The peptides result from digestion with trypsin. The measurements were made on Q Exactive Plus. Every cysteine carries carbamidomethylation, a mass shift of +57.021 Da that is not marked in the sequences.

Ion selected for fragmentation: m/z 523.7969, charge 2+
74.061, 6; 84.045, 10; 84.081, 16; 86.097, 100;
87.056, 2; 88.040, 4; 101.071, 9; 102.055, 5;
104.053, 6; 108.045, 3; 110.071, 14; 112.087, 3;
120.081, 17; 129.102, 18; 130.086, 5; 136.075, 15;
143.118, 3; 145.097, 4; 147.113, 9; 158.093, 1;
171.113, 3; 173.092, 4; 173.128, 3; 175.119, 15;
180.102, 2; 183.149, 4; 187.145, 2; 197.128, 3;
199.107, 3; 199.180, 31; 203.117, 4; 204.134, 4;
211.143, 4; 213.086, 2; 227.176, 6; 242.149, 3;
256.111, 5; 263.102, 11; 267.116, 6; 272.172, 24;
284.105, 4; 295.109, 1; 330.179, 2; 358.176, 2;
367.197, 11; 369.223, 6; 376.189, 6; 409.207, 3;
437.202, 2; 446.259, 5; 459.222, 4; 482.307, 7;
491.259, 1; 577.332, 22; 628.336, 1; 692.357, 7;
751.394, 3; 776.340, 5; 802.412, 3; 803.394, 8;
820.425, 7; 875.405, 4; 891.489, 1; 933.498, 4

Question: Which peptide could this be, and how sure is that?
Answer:
1. ILQDPIYGK: 0.99

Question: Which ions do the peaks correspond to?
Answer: 84.045 (Imm-Q-NH3), 84.081 (Imm-K-NH3), 86.097 (Imm-L/I), 88.040 (Imm-D), 101.071 (Imm-Q), 129.102 (y_1-H2O), 130.086 (y_1-NH3), 136.075 (Imm-Y), 147.113 (y_1), 183.149 (internal PI-CO), 199.180 (a_2), 204.134 (y_2), 211.143 (internal PI), 213.086 (internal DP), 227.176 (b_2), 242.149 (internal LQ), 367.197 (y_3), 577.332 (y_5), 692.357 (y_6), 802.412 (y_7-H2O), 803.394 (y_7-NH3), 820.425 (y_7), 933.498 (y_8)

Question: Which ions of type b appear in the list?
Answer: b2.

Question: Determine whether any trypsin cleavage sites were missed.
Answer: No site was missed.

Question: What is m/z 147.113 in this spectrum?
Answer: The m/z 147.113 peak is y_1, meaning the last residue (K), charge 1+.

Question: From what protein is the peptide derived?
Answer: Vacuolar protein sorting-associated protein 8 homolog (Vps8, Q0P5W1), residues 1192 to 1200.